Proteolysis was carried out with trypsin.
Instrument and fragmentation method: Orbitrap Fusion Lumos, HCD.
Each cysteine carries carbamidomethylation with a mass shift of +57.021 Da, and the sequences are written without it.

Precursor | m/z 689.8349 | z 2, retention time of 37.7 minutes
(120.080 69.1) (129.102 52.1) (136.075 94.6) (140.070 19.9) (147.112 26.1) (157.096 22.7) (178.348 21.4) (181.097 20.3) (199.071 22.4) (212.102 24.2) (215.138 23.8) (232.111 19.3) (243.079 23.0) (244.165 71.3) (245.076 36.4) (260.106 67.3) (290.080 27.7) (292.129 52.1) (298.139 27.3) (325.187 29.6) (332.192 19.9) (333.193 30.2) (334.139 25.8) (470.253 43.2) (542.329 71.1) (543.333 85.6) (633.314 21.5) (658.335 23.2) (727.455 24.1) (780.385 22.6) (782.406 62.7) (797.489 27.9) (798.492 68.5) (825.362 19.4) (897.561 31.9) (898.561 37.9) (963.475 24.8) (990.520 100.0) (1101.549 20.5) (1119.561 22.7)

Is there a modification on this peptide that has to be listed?
No, none to report.

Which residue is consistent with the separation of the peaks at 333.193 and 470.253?
For a gap of 137.060, the match is histidine (H), with residue mass 137.059.

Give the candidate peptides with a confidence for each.
VCEPLFYHWK - near certain

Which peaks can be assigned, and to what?
immonium F 120.080 | y_1-H2O 129.102 | immonium Y 136.075 | y_1 147.112 | a_2 232.111 | b_2 260.106 | y_2 333.193 | y_3 470.253 | y_4 633.314 | int. PLFYH 658.335 | y_5 780.385 | y_7 990.520 | y_8-H2O 1101.549 | y_8 1119.561

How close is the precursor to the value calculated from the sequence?
The error is +0.9 ppm relative to the theoretical m/z of 689.8343.

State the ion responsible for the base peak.
At m/z 990.520: y_7, corresponding to the last 7 residues (PLFYHWK), charge 1+.